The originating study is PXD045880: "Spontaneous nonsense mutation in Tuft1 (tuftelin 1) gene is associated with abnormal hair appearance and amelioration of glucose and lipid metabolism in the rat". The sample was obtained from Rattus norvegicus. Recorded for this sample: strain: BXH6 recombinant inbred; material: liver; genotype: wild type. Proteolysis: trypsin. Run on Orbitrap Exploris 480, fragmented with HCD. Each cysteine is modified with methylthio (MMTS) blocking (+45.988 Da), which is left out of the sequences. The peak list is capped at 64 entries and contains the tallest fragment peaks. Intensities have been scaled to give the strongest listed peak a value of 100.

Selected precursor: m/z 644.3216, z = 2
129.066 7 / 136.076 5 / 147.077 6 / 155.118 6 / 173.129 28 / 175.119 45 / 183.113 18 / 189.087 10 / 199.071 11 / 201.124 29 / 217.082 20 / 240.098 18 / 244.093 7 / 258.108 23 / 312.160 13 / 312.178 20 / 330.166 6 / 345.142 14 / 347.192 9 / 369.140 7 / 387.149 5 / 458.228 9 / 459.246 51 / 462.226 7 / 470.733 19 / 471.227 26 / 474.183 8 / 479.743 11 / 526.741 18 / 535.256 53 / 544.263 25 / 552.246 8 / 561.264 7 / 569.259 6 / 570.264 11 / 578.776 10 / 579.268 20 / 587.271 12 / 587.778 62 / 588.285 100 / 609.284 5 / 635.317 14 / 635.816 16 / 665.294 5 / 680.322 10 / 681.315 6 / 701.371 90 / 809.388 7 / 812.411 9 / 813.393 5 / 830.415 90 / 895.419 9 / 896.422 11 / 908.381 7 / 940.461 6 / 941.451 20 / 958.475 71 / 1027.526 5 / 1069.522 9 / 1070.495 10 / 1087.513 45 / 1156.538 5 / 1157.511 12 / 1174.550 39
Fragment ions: y4 at 588.285, y5 at 701.371, y6 at 830.415, y7 at 958.475, y9^2 at 587.778, y8-18^2 at 535.256, y3 at 459.246, y8 at 1087.513, y1 at 175.119, y9 at 1174.550, b2 at 201.124, a2 at 173.129, y7-17^2 at 471.227, y8^2 at 544.263, int EQ at 258.108, y9-17^2 at 579.268, y7-17 at 941.451, int SE at 217.082, y2 at 312.178, y7-18^2 at 470.733, b2-18 at 183.113, int EQ-18 at 240.098, parent-18^2 isotope at 635.816, int SEQ at 345.142, parent-18^2 at 635.317, b3-18 at 312.160, b5 at 587.271, int SE-18 at 199.071, y7^2 at 479.743, int SE-28 at 189.087, y8-17 at 1070.495, y9-18^2 at 578.776, b4 at 458.228, y6-18 at 812.411, int SEQE at 474.183, int EQE-18 at 369.140, b5-18 at 569.259, b3 at 330.166, y7-18 at 940.461, y6-17 at 813.393, int EQE at 387.149, y9-18 at 1156.538
Proposed peptide: LSEQELEFHR
How sure: 0.99
Not ruled out: -
Formula: C56H86N16O19 | Theoretical neutral mass: 1286.6255 Da | Intensity explained: 86% | Protein: MICOS complex subunit Mic60 (Immt, Q3KR86) | Neutral mass: 1286.629 Da
Probably co-isolated: GEGM[Oxidation]SQAATICR (2+, m/z 643.27): b3 at 244.093, y5 at 609.284, y6 at 680.322, y8 at 895.419